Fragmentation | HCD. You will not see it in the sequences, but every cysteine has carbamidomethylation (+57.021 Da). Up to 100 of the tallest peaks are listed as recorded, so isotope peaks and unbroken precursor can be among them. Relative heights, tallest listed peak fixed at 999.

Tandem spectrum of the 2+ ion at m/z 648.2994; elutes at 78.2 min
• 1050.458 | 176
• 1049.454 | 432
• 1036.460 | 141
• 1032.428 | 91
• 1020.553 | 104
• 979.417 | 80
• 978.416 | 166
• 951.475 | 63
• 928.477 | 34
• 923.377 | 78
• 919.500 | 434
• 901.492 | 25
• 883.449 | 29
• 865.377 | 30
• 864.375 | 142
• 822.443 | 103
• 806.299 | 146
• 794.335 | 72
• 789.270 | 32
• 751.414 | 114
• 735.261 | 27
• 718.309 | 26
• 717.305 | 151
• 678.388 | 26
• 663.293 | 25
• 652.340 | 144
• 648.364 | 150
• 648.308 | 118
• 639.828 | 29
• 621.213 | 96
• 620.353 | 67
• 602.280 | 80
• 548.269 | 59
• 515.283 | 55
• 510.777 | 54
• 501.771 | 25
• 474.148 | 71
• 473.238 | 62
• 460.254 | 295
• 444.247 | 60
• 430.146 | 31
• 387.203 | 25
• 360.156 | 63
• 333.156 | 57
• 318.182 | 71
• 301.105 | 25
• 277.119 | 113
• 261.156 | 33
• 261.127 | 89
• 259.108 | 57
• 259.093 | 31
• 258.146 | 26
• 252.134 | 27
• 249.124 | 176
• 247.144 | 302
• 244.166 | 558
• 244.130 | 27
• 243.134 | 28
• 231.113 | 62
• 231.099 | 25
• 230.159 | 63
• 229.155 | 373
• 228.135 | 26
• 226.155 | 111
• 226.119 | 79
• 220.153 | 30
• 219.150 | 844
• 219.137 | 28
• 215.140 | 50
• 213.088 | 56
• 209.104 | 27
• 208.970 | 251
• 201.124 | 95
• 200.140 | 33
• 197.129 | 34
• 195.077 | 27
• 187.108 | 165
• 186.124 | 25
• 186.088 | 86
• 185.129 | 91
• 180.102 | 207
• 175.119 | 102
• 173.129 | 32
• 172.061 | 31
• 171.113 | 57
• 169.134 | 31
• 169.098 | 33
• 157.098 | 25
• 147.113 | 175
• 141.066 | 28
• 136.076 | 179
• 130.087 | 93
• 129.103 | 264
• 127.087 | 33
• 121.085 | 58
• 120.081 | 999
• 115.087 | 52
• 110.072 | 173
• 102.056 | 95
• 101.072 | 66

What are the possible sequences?
FVANFDENDPK 99%

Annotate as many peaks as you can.
102.056 imm. E
120.081 imm. F
121.085 imm. F 13C
129.103 y1-H2O
130.087 y1-NH3
147.113 y1
219.150 a2
220.153 a2 13C
226.155 y2-H2O
244.166 y2
247.144 b2
318.182 b3
333.156 internal-ANF
473.238 y4
474.148 internal-DEND
602.280 y5
717.305 y6
718.309 y6 13C
864.375 y7
865.377 y7 13C
978.416 y8
979.417 y8 13C
1032.428 y9-NH3
1049.454 y9
1050.458 y9 13C